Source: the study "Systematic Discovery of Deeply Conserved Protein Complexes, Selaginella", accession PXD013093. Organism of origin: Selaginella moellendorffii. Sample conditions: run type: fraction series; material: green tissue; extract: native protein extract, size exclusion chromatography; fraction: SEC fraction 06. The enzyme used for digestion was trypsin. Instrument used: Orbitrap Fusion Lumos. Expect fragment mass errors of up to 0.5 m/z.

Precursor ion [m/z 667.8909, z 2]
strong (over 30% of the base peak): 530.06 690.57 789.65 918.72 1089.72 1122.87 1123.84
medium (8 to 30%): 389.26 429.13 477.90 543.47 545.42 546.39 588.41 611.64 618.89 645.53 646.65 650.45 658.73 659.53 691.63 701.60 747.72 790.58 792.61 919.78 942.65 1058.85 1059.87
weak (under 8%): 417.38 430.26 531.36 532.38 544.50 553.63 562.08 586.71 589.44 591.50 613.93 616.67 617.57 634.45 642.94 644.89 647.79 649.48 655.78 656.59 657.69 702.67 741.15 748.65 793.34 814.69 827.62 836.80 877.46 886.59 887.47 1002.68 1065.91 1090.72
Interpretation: IVGFEVFPLSVK
Estimated probability: 99%
Formula: C66H103N13O16
Error: +2.0 ppm
Matched intensity: 55%
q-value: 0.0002
Interpreted peaks: [(417.38, "b4+"), (543.47, "y5+"), (544.50, "y5+ isotope"), (546.39, "b5+"), (562.08, "y10++"), (611.64, "y11++"), (645.53, "b6+"), (646.65, "b6+ isotope"), (690.57, "y6+"), (691.63, "y6+ isotope"), (789.65, "y7+"), (790.58, "y7+ isotope"), (792.61, "b7+"), (918.72, "y8+"), (919.78, "y8+ isotope"), (1002.68, "b9+"), (1089.72, "b10+"), (1090.72, "b10+ isotope"), (1122.87, "y10+"), (1123.84, "y10+ isotope")]